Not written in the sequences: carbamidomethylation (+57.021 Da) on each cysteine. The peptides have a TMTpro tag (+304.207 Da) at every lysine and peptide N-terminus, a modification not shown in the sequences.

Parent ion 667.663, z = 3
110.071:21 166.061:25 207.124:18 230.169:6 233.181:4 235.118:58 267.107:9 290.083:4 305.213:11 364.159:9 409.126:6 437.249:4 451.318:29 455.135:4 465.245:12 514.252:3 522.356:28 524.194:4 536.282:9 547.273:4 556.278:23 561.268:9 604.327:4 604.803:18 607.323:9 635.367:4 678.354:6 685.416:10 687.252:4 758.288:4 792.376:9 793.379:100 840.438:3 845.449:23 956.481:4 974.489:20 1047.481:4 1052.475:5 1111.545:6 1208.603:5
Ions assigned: 793.379 = b5, 235.118 = PH internal, 451.318 = y1, 522.356 = y2, 845.449 = y4, 556.278 = y6^2+, 110.071 = imm. H, 974.489 = y5, 207.124 = PH-CO internal, 604.803 = y7^2+, 465.245 = b1, 305.213 = whole tag, 685.416 = y3, 364.159 = PHE internal, 267.107 = HE internal, 536.282 = b2, 607.323 = b3, 678.354 = b4, 1111.545 = y6, 1208.603 = y7, 956.481 = y5-H2O, 524.194 = PHEC internal, 758.288 = PHECYA internal, 547.273 = y6-H2O^2+, 437.249 = a1, 687.252 = PHECY internal, 514.252 = b7^2+
Match: CAAADPHECYAK (confident)
Modified residues: only the fixed ones; Elemental formula: C73[13C]14H135N19[15N]4O26S2; Calculated mass: 1999.9741 Da; Matched intensity: 84%; Cleavages seen: 11 of 11; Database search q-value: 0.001; Protein match: Albumin (ALB, P02768); Location: 385-396; Residues the ladder does not order: none

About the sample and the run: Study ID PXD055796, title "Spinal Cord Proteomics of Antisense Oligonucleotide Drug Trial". Organism of origin: Homo sapiens. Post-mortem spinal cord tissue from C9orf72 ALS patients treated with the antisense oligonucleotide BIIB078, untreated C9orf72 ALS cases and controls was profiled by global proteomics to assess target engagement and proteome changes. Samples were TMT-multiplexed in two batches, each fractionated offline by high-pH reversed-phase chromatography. The peptides result from digestion with trypsin. Spectra from Orbitrap Astral, fragmentation method HCD.